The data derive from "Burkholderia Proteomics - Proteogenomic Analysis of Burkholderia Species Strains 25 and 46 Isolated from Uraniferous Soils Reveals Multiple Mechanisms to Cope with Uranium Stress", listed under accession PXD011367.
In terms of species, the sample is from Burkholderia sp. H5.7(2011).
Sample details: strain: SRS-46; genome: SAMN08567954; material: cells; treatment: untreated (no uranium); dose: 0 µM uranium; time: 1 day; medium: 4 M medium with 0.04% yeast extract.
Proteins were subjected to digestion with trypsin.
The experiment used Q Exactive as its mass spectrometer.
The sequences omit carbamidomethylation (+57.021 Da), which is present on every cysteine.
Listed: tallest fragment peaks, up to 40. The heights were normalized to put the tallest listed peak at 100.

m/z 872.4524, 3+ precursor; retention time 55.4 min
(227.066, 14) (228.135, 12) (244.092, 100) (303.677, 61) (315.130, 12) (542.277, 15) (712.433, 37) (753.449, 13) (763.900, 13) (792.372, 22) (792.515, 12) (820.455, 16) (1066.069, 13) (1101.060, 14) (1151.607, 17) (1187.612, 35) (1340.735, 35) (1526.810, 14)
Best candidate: DQATADFLNLWGLSDKQPLNQIK, 90%
Chemical formula: C117H183N31O37
Intensity explained: 56%
Neutral mass: 2614.335 Da
Ion assignments: y(6) = 712.433, y(12) = 1340.735, y(13) = 1526.810, y(13)(2+) = 763.900, y(14)(2+) = 820.455, b(2) = 244.092, b(3) = 315.130, b(2)-NH3 = 227.066, internal LN = 228.135